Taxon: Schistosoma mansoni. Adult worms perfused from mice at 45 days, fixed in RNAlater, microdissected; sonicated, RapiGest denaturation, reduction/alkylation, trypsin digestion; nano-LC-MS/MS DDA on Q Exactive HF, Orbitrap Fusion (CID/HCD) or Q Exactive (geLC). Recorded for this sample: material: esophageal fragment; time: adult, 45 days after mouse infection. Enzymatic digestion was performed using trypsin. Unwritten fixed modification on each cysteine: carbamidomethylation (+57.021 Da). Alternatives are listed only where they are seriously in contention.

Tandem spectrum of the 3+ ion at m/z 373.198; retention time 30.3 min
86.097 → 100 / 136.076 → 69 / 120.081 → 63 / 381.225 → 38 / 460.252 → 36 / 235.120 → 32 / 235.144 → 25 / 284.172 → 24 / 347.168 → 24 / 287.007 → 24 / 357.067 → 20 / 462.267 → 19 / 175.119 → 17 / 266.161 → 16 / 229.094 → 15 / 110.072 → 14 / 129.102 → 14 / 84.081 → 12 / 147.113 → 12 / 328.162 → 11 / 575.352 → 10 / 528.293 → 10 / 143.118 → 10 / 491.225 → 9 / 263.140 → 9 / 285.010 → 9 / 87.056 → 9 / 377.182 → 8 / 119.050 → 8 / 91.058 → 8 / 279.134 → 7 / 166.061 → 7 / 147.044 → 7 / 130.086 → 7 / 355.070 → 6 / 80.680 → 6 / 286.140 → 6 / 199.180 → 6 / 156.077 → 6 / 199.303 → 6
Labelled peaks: 147.113: y1; 284.172: y2; 381.225: y3; 528.293: y4; 263.140: b2; 377.182: b3; 491.225: b4; 129.102: y1-H2O; 130.086: y1-NH3; 266.161: y2-H2O; 235.144: a2; 328.162: int VNN; 84.081: imm(K-NH3); 87.056: imm(N); 110.072: imm(H); 120.081: imm(F); 136.076: imm(Y)
Leading candidate: YVNNVFPHK
Confidence in the match: 99%
Competing matches: none
PTMs: none
Cleavages seen: 7 of 8
Observed mass: 1116.572 Da